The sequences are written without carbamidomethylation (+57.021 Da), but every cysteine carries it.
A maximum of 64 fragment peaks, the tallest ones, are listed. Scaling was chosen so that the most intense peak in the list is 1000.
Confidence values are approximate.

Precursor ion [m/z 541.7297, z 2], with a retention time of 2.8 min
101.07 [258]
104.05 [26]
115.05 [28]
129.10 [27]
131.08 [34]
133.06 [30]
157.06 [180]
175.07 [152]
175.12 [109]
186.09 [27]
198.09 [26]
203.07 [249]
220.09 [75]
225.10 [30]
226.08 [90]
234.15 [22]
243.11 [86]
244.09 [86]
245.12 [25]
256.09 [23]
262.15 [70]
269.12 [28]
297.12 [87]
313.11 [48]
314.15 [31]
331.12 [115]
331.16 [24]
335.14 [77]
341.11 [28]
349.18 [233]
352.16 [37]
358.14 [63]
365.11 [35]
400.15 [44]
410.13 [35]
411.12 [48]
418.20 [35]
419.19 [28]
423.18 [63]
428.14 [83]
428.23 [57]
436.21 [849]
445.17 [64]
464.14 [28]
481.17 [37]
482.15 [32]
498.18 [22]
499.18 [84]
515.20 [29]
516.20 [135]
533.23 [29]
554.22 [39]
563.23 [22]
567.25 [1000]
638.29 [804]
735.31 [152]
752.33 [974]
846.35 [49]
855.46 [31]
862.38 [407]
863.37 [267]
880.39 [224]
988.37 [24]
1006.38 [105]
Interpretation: SDQNAMSSSR (confidence 99%)
Share of listed intensity explained: 81%
Bond coverage: 8 of 9
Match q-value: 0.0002
Observed mass: 1081.445 Da
Order taken from the database: S1-D2
Fragment ions: [(175.12, "y1"), (262.15, "y2"), (349.18, "y3"), (436.21, "y4"), (567.25, "y5"), (638.29, "y6"), (752.33, "y7"), (880.39, "y8"), (203.07, "b2"), (331.12, "b3"), (445.17, "b4"), (516.20, "b5"), (245.12, "y2-NH3"), (418.20, "y4-H2O"), (419.19, "y4-NH3"), (735.31, "y7-NH3"), (862.38, "y8-H2O"), (863.37, "y8-NH3"), (313.11, "b3-H2O"), (428.14, "b4-NH3"), (499.18, "b5-NH3"), (175.07, "a2"), (243.11, "QN internal"), (244.09, "DQ internal"), (314.15, "QNA internal"), (358.14, "DQN internal"), (101.07, "Q immonium"), (104.05, "M immonium")]

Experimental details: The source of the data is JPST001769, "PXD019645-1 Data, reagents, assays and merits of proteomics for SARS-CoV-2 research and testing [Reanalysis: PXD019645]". Proteolysis was carried out with trypsin. Recorded on Orbitrap Fusion Lumos.